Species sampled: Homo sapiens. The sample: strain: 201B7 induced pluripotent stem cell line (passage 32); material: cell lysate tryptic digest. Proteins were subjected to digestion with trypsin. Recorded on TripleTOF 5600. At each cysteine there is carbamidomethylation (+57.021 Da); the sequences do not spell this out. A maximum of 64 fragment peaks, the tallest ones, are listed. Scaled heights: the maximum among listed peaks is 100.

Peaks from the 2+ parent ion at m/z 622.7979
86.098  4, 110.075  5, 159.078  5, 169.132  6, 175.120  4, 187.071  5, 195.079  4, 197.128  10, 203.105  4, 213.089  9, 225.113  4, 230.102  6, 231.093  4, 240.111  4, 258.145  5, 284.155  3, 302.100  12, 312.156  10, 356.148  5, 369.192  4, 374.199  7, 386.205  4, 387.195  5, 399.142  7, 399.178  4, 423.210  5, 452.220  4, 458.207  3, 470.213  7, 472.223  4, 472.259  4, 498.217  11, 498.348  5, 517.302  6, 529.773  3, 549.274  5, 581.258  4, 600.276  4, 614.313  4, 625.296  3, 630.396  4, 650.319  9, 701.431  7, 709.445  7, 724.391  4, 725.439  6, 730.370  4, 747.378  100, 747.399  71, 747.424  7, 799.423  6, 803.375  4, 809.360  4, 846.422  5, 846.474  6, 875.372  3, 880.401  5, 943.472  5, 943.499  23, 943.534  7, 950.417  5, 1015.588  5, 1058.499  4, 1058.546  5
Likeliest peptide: GEDPVPTCLTR (confidence 99%)
PTMs: only the fixed ones | Formula: C51H85N15O19S | Monoisotopic mass: 1243.5867 Da | Intensity explained: 42% | Cleavages seen: 6 of 10 | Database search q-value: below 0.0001 | Precursor neutral mass: 1243.581 Da | Stretches of unproven order: G1-E2, P4-V5, C8-T10
Marked peaks: 86.10 L/I immonium, 159.08 a(2), 175.12 y(1), 187.07 b(2), 302.10 b(3), 312.16 int DPV, 374.20 y(6)++, 458.21 int VPTC, 472.22 int PTCL, 472.26 y(8)++, 498.22 b(5), 529.77 y(9)++, 549.27 y(4), 650.32 y(5), 730.37 y(6)-NH3, 747.38 y(6), 943.50 y(8), 1058.55 y(9)